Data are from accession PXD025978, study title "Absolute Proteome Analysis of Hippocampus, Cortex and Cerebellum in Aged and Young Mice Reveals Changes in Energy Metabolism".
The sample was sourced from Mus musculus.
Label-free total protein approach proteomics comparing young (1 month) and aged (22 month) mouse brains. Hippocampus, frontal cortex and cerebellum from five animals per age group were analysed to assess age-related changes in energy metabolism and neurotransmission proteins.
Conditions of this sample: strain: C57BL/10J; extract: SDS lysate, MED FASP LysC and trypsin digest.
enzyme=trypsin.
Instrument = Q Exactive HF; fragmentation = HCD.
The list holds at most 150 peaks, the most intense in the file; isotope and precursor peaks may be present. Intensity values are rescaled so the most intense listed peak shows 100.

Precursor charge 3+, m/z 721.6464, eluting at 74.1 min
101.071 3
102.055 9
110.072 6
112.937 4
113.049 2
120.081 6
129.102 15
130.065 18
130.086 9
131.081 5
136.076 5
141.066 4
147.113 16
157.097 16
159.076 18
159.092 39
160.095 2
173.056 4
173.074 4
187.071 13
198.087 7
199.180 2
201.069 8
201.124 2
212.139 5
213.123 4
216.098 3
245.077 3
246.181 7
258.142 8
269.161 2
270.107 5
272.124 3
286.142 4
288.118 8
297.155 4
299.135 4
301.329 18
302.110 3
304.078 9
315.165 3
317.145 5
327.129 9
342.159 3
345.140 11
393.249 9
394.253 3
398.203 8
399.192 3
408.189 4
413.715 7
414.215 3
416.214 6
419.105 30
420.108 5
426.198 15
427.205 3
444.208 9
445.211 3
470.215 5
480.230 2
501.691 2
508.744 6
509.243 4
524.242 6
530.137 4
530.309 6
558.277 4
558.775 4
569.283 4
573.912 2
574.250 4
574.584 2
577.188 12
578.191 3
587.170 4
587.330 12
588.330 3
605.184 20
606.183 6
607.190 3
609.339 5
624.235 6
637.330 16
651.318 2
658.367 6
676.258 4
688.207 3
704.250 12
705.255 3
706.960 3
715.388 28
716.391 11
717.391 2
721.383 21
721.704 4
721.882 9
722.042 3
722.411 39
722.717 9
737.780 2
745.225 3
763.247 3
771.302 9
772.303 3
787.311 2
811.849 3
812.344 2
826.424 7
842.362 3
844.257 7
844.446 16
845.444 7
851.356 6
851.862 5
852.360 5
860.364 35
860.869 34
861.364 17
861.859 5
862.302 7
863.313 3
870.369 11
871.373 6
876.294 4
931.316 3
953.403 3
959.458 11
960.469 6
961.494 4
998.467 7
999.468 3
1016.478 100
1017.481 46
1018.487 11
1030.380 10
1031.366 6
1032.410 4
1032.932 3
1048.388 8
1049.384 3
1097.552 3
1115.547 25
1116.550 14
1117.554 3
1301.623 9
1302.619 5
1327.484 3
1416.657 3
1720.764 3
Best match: VGTGEPCCDWVGDEGAGHFVK, very strong, 99%
Molecular formula: C93H135N25O31S2
Precursor mass error: -1.1 ppm
Intensity explained: 69%
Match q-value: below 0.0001
Protein match: 6-phosphogluconate dehydrogenase, decarboxylating (Pgd, Q9DCD0)
Neutral mass: 2161.917 Da
Order not fixed by the main ion series: V1-G2, D13-E14
Annotation: y1+ = 147.113; y2+ = 246.181; y3+ = 393.249; y4+ = 530.309; y5+ = 587.330; y6+ = 658.367; y7+ = 715.388; y9+ = 959.458; y9++ = 480.230; y10+ = 1016.478; y10++ = 508.744; y11+ = 1115.547; y11++ = 558.277; y12+ = 1301.623; y12++ = 651.318; y13+ = 1416.657; y15++ = 811.849; y16++ = 860.364; y18++ = 953.403; b2+ = 157.097; b3+ = 258.142; b4+ = 315.165; b5+ = 444.208; b9+ = 862.302; b10+ = 1048.388; y1-NH3+ = 130.086; y8-H2O+ = 826.424; y8-H2O++ = 413.715; y10-H2O+ = 998.467; y16-H2O++ = 851.356; b4-H2O+ = 297.155; b5-H2O+ = 426.198; b10-H2O+ = 1030.380; a2+ = 129.102; a5+ = 416.214; GT-CO internal = 131.081; GT-H2O internal = 141.066; GT internal = 159.076; GD internal = 173.056; PC-CO internal = 173.074; GE internal = 187.071; GTG-H2O internal = 198.087; PC internal = 201.069; GTG internal = 216.098; DE internal = 245.077; TGE-H2O internal = 270.107; VGD internal = 272.124; TGE internal = 288.118; PCC internal = 304.078; GTGE internal = 345.140; PCCD internal = 419.105; PCCDW internal = 605.184; PCCDWV internal = 704.250; immonium E = 102.055; immonium H = 110.072; immonium F = 120.081; immonium W = 159.092; immonium W iso1 = 160.095; y3+ iso1 = 394.253; y8-H2O++ iso1 = 414.215; PCCD internal iso1 = 420.108; b5-H2O+ iso1 = 427.205; b5+ iso1 = 445.211; y10++ iso1 = 509.243; y11++ iso1 = 558.775; y5+ iso1 = 588.330; PCCDW internal iso1 = 606.183; PCCDW internal iso2 = 607.190; PCCDWV internal iso1 = 705.255; y7+ iso1 = 716.391; y7+ iso2 = 717.391; y15++ iso1 = 812.344; y16-H2O++ iso1 = 851.862; y16-H2O++ iso2 = 852.360; y16++ iso1 = 860.869; y16++ iso2 = 861.364; y16++ iso3 = 861.859; b9+ iso1 = 863.313; y9+ iso1 = 960.469; y10-H2O+ iso1 = 999.468; y10+ iso1 = 1017.481; y10+ iso2 = 1018.487; b10+ iso1 = 1049.384; y11+ iso1 = 1116.550; y11+ iso2 = 1117.554; y12+ iso1 = 1302.619